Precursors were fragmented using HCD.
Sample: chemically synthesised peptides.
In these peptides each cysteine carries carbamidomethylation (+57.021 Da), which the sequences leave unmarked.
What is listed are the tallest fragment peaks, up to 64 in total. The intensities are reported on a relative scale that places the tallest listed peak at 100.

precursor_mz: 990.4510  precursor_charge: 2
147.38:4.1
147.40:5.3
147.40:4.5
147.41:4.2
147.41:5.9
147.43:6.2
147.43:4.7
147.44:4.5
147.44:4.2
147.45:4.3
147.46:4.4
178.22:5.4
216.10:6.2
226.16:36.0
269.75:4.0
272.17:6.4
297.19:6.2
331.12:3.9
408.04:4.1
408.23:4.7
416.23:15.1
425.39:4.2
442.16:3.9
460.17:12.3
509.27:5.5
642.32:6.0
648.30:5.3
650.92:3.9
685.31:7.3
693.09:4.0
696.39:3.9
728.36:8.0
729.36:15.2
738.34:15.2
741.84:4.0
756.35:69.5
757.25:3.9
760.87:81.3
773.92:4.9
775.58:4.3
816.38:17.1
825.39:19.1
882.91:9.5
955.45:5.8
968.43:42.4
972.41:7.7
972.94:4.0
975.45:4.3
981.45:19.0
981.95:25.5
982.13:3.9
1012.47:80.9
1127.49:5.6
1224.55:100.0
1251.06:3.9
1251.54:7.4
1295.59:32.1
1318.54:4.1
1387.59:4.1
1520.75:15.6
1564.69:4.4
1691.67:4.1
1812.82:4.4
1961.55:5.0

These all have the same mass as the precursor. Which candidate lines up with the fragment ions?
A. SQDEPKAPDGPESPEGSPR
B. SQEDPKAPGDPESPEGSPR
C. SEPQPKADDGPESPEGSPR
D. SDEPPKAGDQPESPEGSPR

A fits best. Compare the matched b and y ions: 20 for A, 18 for B, 10 for C and 7 for D.

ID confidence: confident, 99%
Interpreted peaks: y12 1224.55; y15²⁺ 760.87; y10 1012.47; b7 756.35; b9 968.43; internal-PK 226.16; y13 1295.59; prec-H2O²⁺ isotope 981.95; y16²⁺ 825.39; prec-H2O²⁺ 981.45; y16-H2O²⁺ 816.38; y7 729.36; b7-H2O 738.34; y4 416.23; b4 460.17; y17²⁺ 882.91; a7 728.36; b12 1251.54; b6 685.31; y2 272.17; b2 216.10; internal-PKA 297.19; y6 642.32; y9 955.45; y11 1127.49; internal-PKAPD 509.27; b15 1564.69; b4-H2O 442.16; b3 331.12